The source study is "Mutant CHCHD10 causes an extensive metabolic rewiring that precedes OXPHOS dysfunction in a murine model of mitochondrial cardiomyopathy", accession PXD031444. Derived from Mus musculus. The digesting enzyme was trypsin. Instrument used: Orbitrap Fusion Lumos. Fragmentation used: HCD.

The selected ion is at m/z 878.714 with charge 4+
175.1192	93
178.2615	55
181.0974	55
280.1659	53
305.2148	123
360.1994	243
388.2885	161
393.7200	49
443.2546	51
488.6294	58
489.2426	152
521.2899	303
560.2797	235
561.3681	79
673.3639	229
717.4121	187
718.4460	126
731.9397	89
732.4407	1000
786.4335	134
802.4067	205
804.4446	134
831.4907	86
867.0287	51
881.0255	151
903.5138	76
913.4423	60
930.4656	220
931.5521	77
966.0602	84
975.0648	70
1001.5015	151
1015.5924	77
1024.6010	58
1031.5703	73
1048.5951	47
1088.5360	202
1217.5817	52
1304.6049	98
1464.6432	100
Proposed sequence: (tmtpro)-SEPVSVQK(tmtpro)PTVTSVC(cam)SESAQELAEGQR, 0.99
Calculated mass: 3510.8121 Da
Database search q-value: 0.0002
Ion assignments: b8^2 (732.4407) | b2 (521.2899) | y3 (360.1994) | y5 (560.2797) | y6 (673.3639) | y8 (930.4656) | y7 (802.4067) | y10 (1088.5360) | b4 (717.4121) | y4 (489.2426) | b11^2 (881.0255) | y9 (1001.5015) | b5-H2O (786.4335) | b5 (804.4446) | whole tag (305.2148) | y13 (1464.6432) | y12 (1304.6049) | y1 (175.1192) | b10^2 (831.4907) | b13-H2O^2 (966.0602) | int(QK(tmtpro)) (561.3681) | b12^2 (931.5521) | b14-H2O^2 (1015.5924) | b6 (903.5138) | b7 (1031.5703) | b13^2 (975.0648) | y8-NH3 (913.4423) | b14^2 (1024.6010) | y11 (1217.5817)